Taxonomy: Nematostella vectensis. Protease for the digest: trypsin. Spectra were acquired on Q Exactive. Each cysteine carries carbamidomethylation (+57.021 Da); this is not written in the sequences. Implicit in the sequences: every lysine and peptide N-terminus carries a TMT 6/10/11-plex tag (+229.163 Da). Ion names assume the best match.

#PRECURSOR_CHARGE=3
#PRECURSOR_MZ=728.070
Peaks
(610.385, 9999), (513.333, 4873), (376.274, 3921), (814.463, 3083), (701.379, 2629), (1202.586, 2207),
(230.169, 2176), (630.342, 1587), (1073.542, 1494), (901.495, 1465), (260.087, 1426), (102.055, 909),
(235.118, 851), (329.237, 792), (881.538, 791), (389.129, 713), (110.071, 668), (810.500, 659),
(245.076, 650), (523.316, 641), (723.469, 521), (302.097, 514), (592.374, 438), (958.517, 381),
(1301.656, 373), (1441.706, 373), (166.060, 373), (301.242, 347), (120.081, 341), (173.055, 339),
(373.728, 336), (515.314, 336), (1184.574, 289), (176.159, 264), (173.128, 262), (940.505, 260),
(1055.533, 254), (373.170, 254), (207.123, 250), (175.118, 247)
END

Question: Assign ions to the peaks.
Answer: 376.27 [y1 +K], 513.33 [y2 +H], 610.39 [y3 +P], 723.47 [y4 +L], 810.50 [y5 +S], 881.54 [y6 +A], 329.24 [b1 +V], 515.31 [b2 +W], 630.34 [b3 +D], 701.38 [b4 +A], 814.46 [b5 +L], 901.50 [b6 +S], 958.52 [b7 +G], 1073.54 [b8 +D], 1202.59 [b9 +E], 1301.66 [b10 +V], 592.37 [y3-H2O], 940.51 [b7-H2O], 1055.53 [b8-H2O], 1184.57 [b9-H2O], 1441.71 [b12-H2O], 301.24 [a1], 173.06 [int(GD)], 207.12 [int(PH-CO)], 235.12 [int(PH)], 245.08 [int(DE)], 260.09 [int(SGD)], 302.10 [int(GDE)], 373.17 [int(LSGD)], 389.13 [int(SGDE)], 102.06 [E immonium], 110.07 [H immonium], 230.17 [cleaved tag]

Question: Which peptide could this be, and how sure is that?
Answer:
1) VWDALSGDEVASLPHK 99%

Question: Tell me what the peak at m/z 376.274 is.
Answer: Identity of m/z 376.274: y1 - the last residue (K), charge 1+.

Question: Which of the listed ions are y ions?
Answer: y1, y2, y3, y4, y5 and y6.